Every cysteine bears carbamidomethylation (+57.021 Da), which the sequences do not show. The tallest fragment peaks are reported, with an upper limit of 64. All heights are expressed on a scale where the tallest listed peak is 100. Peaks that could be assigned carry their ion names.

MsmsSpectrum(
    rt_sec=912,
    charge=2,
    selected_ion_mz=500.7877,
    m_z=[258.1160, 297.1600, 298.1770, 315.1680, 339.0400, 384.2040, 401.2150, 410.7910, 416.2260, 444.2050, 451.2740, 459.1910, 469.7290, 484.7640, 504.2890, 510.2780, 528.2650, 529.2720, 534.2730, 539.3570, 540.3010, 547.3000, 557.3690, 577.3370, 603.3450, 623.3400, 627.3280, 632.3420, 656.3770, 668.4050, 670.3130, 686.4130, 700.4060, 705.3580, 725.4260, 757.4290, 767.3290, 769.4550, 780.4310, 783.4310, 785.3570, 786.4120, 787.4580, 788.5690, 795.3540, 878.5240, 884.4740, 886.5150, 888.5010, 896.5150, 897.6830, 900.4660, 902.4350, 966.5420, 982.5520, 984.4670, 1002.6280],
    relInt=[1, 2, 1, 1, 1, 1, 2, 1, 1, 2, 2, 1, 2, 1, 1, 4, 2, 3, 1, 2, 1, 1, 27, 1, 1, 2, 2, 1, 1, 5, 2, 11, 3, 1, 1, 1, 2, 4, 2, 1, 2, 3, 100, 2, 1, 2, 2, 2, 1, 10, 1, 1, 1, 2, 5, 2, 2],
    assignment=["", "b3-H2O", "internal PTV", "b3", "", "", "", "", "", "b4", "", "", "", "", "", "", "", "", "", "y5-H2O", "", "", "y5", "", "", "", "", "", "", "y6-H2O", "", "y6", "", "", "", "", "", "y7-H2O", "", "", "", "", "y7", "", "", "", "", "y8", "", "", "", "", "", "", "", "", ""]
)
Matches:
#1 NVTEPTVLK: almost certain
Monoisotopic mass: 999.5601 Da; Backbone bonds with an ion: 4 of 8; Stretches of unproven order: P5-K9

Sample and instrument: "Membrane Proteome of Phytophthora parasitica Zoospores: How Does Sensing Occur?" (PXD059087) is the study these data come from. Material from Phytophthora nicotianae was analysed. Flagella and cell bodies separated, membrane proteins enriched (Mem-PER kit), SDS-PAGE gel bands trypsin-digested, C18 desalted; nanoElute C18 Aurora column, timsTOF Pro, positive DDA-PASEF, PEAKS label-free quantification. The sample: material: zoospore flagella membrane fraction; time: zoospore stage; medium: V8 liquid medium, then 2% water agar for 7 days, zoospores released in water; extract: membrane-enriched (Mem-PER), SDS-PAGE gel band in-gel tryptic digest. The protein sample was treated with trypsin for digestion. Spectrometer: timsTOF Pro.